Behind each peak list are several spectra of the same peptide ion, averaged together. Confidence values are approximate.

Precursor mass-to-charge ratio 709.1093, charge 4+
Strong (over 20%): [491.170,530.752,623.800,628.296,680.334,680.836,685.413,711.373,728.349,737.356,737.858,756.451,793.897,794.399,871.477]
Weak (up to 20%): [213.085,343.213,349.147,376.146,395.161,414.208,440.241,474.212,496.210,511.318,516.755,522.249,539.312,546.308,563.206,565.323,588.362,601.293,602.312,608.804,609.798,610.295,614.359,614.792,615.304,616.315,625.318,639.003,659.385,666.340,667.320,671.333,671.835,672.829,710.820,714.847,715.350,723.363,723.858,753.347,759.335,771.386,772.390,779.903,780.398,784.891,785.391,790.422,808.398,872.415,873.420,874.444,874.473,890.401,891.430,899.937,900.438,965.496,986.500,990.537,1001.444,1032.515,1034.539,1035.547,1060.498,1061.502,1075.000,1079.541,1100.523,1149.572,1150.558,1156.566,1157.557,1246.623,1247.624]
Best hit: EGAHTAVSHGLWLN(+0.98)IPDYDAPTQLVK
Assignment confidence: very high
Molecular formula: C128H193N33O40
Bond coverage: 17 of 25
Taxon: Zea mays
Residues whose order the peaks leave open: E1-H4, A6-V7, T22-K26
Marked peaks: [(213.085, "internal PD"), (343.213, "y6^2+"), (376.146, "internal PDY"), (395.161, "b4"), (440.241, "internal PTQL"), (474.212, "b10^2+"), (491.170, "internal PDYD"), (496.210, "b5"), (530.752, "b11^2+"), (539.312, "internal PTQLV"), (588.362, "y5"), (614.792, "b12-H2O^2+"), (615.304, "y11-NH3^2+"), (623.800, "b12^2+"), (671.333, "b13-H2O^2+"), (671.835, "y12-NH3^2+"), (680.334, "b13^2+"), (680.836, "b13^2+ isotope"), (685.413, "y6"), (723.363, "y19^3+"), (737.858, "b14^2+"), (753.347, "b8"), (756.451, "y7"), (785.391, "b15-H2O^2+"), (794.399, "b15^2+"), (871.477, "y8"), (872.415, "b9-H2O"), (890.401, "b9"), (891.430, "b17-H2O^2+"), (900.438, "b17^2+"), (1032.515, "y18-NH3^2+"), (1034.539, "y9"), (1060.498, "b11"), (1061.502, "b11 isotope"), (1075.000, "b20^2+"), (1149.572, "y10"), (1150.558, "y10 isotope")]

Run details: Biological source: Zea mays. Tandem mass spectra were obtained by CID.